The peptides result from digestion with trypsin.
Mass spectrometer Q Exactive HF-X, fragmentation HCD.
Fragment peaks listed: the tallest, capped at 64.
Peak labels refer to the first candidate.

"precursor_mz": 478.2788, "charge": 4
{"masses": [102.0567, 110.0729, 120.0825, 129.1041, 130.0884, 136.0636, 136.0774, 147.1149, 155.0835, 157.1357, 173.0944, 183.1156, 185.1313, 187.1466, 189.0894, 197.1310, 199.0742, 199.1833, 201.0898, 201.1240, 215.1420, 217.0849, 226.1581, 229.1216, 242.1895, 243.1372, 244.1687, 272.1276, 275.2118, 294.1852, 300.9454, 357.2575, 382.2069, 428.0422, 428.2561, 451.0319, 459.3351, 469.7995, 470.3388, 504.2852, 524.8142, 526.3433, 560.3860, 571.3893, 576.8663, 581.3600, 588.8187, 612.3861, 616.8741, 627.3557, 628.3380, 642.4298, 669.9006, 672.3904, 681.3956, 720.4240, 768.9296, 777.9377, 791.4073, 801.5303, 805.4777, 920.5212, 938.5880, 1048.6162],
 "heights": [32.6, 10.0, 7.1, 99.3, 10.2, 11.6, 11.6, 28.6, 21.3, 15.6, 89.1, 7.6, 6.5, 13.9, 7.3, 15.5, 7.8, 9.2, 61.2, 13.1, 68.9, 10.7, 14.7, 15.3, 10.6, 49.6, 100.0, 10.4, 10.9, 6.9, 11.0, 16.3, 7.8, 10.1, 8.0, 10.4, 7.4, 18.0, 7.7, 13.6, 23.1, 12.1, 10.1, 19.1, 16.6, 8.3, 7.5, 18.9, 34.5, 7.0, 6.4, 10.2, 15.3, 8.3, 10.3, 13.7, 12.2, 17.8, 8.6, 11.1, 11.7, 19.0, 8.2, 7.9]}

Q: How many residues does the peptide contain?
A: Length: 17 residues.

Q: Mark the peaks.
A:
- 102.0567: Imm-E
- 110.0729: Imm-H
- 129.1041: y1-H2O
- 130.0884: y1-NH3
- 147.1149: y1
- 215.1420: a2
- 243.1372: b2
- 275.2118: y2
- 459.3351: y4
- 469.7995: y8++
- 526.3433: y9++
- 560.3860: y5
- 576.8663: y10++
- 612.3861: y11++
- 669.9006: y12++
- 720.4240: y13++
- 768.9296: y14-H2O++
- 777.9377: y14++
- 801.5303: y7
- 938.5880: y8

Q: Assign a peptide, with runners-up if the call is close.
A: LELDTDATLHQITALKK
Posterior probability: 99%
Further peaks fit a co-eluting peptide: AEALKDYATLLPK, 3+, precursor 478.28. Ions: b2 201.0898, y2 244.1687, b3 272.1276, y3 357.2575, y4 470.3388, y5 571.3893, b6 628.3380, y6 642.4298, b7 791.4073, y8 920.5212, y9 1048.6162